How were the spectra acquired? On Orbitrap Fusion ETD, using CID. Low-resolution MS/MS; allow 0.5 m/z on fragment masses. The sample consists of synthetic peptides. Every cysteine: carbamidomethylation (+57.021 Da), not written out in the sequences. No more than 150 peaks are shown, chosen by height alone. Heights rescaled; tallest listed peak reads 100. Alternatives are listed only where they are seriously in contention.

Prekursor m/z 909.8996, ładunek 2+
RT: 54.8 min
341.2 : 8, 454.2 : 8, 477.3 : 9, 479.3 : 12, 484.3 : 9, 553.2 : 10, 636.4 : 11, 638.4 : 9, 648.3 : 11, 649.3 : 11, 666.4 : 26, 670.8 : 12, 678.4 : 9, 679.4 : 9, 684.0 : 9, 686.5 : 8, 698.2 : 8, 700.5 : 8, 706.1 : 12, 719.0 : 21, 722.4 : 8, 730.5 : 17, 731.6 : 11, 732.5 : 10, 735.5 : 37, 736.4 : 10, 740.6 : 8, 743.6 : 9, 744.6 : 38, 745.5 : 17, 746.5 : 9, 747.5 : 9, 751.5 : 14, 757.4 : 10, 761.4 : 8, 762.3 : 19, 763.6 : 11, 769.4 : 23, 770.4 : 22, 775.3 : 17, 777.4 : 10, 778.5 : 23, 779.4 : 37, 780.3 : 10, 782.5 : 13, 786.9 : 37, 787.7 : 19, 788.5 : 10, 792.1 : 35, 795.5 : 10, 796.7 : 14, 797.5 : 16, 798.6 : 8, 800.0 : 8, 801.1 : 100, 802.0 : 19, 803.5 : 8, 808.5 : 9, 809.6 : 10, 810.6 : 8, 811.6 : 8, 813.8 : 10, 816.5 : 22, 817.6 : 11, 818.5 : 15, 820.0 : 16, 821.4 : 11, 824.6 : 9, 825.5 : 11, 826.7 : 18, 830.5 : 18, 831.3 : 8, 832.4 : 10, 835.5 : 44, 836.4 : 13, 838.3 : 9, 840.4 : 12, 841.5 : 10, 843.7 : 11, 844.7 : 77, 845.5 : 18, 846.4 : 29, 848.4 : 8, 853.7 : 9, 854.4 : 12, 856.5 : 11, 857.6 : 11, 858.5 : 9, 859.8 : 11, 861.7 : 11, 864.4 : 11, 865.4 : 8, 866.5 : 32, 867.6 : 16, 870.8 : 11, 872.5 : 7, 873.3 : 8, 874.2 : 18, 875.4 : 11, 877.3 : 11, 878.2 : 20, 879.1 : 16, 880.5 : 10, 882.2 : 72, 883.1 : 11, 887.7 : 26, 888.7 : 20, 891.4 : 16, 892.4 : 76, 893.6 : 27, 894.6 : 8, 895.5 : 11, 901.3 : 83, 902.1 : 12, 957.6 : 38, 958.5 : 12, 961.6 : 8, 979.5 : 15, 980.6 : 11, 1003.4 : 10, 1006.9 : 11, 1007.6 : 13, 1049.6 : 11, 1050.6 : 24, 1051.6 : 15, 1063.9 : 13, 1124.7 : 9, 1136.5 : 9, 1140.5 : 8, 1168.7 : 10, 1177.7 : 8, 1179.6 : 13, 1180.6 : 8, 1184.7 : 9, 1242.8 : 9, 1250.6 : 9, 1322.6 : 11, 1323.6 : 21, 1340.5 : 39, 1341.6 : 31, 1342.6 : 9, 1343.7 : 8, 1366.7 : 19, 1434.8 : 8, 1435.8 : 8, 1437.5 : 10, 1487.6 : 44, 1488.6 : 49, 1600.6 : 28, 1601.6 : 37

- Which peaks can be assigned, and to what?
  b13²⁺ = 801.1, parent-H2O²⁺ = 901.3, y14²⁺ or b14²⁺ = 844.7, b12 iso1 = 1488.6, b12 = 1487.6, b11 = 1340.5, b12²⁺ = 744.6, y13²⁺ = 786.9, b11 iso1 = 1341.6, b13 = 1600.6, y9 = 1050.6, b6 = 769.4, y7 = 816.5, y9 iso1 = 1051.6, y8 = 979.5, y10 = 1179.6, b7 = 840.4, y4 = 479.3, y7 iso1 = 817.6, y8 iso1 = 980.6, b8 = 1003.4, b4 = 477.3, y6 = 679.4, y10 iso1 = 1180.6, y8-H2O = 961.6, b9 = 1140.5

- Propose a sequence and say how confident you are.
  MDDDYEAYHSLFLSL - 0.99

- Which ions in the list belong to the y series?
  y4, y6, y7, y8, y9, y10 and y13.